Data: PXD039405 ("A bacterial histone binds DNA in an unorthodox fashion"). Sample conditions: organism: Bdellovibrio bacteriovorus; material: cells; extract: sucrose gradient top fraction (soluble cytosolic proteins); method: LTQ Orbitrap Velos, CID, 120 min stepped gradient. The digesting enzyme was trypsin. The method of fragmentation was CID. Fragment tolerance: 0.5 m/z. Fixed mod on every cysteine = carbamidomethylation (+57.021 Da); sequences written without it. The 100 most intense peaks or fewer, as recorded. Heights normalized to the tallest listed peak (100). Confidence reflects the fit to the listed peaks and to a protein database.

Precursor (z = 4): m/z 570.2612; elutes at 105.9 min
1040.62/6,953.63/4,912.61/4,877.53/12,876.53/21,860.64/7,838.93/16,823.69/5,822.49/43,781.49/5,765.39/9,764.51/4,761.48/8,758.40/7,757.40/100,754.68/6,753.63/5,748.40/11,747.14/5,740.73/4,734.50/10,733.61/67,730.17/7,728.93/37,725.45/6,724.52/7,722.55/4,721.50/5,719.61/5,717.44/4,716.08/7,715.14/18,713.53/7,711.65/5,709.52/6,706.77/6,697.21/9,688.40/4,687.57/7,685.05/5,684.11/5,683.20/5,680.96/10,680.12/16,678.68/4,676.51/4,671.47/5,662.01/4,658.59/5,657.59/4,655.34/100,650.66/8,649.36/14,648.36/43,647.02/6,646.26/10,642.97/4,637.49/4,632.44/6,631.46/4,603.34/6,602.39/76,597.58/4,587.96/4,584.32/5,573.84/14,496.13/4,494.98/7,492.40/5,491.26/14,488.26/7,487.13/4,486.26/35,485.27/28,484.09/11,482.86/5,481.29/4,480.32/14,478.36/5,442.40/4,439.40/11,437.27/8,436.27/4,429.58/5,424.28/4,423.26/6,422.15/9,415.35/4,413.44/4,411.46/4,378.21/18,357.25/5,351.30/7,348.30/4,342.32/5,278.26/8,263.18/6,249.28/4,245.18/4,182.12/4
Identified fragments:
m/z 602.39: y5
m/z 765.39: y6 +Y
m/z 822.49: y7 +G
m/z 573.84: b9 2+
m/z 655.34: b10 2+ +Y
m/z 437.27: b10 3+
m/z 728.93: b11 2+ +M(+15.99)
m/z 838.93: b13 2+ +GY
m/z 646.26: b10-H2O 2+
m/z 485.27: y4-H2O or y8 2+
m/z 486.26: b11 3+ or y4-NH3
m/z 748.40: y6-NH3 or b12-H2O 2+
m/z 757.40: b6 or b12 2+
m/z 603.34: y5 13C
Rank 1: KDERLDMEEYM(+15.99)GYVENLK
ID confidence: 0.90
Other contenders: none close
Monoisotopic mass: 2277.0293 Da | Error: -6.0 ppm | Bonds covered: 5 of 17 | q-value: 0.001 | From protein: HEPN domain-containing protein (B9G79_14565, A0A1Z3NB55) | Residues: 100-117 | Organism: Bdellovibrio bacteriovorus | Order taken from the database: K1-E9, V14-K18